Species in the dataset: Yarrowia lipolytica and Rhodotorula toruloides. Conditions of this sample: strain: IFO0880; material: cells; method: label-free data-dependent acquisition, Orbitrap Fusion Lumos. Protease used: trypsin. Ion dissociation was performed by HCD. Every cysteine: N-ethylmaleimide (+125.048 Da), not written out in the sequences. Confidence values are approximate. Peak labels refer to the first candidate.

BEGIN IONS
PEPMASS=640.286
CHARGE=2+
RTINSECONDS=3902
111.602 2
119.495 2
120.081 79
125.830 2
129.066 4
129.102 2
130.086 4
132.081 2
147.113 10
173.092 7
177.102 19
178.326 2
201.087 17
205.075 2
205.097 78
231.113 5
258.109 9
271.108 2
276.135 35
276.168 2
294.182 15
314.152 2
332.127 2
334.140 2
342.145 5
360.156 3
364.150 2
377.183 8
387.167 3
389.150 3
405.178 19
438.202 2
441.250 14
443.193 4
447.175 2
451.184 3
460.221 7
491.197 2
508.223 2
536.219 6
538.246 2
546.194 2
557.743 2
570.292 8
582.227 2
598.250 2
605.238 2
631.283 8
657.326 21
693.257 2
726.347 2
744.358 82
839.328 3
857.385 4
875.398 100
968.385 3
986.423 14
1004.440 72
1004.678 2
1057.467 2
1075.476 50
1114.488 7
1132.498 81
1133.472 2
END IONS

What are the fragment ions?
147.113 = y(1), 294.182 = y(2), 441.250 = y(3), 570.292 = y(4), 657.326 = y(5), 744.358 = y(6), 875.398 = y(7), 438.202 = y(7)++, 1004.440 = y(8), 1075.476 = y(9), 538.246 = y(9)++, 1132.498 = y(10), 205.097 = b(2), 276.135 = b(3), 405.178 = b(4), 536.219 = b(5), 839.328 = b(8), 1133.472 = b(10), 129.102 = y(1)-H2O, 130.086 = y(1)-NH3, 726.347 = y(6)-H2O, 857.385 = y(7)-H2O, 986.423 = y(8)-H2O, 1057.467 = y(9)-H2O, 1114.488 = y(10)-H2O, 557.743 = y(10)-H2O++, 387.167 = b(4)-H2O, 605.238 = b(6)-H2O, 968.385 = b(9)-H2O, 177.102 = a(2), 377.183 = a(4), 508.223 = a(5), 631.283 = parent-H2O++, 129.066 = int. GA, 173.092 = int. AE-CO, 201.087 = int. AE, 258.109 = int. GAE, 332.127 = int. AEM, 364.150 = int. SEF, 389.150 = int. GAEM, 451.184 = int. SSEF, 120.081 = imm(F)

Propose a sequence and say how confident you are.
  FGAEMSSEFFK [confident, 99%]

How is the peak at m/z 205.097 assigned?
Assignment for m/z 205.097: b(2), i.e. the first 2 residues (FG), charge 1+.

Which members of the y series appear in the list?
y1, y2, y3, y4, y5, y6, y7, y8, y9 and y10.

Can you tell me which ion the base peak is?
m/z 875.398 is identified as y(7), representing the last 7 residues (MSSEFFK), charge 1+.

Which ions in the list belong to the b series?
b2, b3, b4, b5, b8 and b10.